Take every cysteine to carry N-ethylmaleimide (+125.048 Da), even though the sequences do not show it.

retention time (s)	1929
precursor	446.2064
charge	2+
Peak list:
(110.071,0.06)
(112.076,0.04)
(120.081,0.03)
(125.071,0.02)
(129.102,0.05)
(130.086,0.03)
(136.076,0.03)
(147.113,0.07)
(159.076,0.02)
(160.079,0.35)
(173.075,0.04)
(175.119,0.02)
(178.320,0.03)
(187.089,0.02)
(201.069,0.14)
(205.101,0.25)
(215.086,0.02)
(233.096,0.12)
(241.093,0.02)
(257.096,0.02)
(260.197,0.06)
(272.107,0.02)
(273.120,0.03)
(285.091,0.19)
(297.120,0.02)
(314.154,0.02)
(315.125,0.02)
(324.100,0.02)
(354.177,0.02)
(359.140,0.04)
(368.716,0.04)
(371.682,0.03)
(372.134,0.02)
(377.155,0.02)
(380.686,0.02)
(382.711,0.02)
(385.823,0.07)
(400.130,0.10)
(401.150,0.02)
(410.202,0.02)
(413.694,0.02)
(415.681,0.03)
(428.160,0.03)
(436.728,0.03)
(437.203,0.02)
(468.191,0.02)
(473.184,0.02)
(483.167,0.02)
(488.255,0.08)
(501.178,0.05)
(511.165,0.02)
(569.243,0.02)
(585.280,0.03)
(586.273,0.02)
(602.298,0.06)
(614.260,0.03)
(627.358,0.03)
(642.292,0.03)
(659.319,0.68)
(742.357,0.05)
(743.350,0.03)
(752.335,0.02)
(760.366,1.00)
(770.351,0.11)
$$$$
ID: MTGNCLK (very strong)
Modifications: only the fixed ones
Formula: C36H62N10O12S2
Bond coverage: 6 of 6
Observed mass: 890.398 Da
Annotated peaks: y1 = 147.113 | y2 = 260.197 | y3 = 488.255 | y4 = 602.298 | y5 = 659.319 | y6 = 760.366 | y6++ = 380.686 | b2 = 233.096 | y1-H2O = 129.102 | y1-NH3 = 130.086 | y5-NH3 = 642.292 | y6-H2O = 742.357 | y6-H2O++ = 371.682 | b2-H2O = 215.086 | b3-H2O = 272.107 | a2 = 205.101 | prec-H2O++ = 437.203 | internal-TG = 159.076 | internal-TGN = 273.120 | internal-GNC = 400.130 | internal-TGNC = 501.178

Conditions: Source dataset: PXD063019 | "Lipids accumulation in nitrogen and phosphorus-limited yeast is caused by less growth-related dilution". The study covers Yarrowia lipolytica and Rhodotorula toruloides. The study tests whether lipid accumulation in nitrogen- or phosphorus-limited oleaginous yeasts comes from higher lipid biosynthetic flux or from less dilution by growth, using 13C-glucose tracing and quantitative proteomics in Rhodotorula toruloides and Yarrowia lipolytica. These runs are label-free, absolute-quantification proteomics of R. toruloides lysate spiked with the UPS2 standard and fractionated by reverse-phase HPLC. Sample details: strain: IFO0880; material: cells; method: label-free data-dependent acquisition, Orbitrap Fusion Lumos. Digestion enzyme: trypsin. Fragmentation mode: HCD.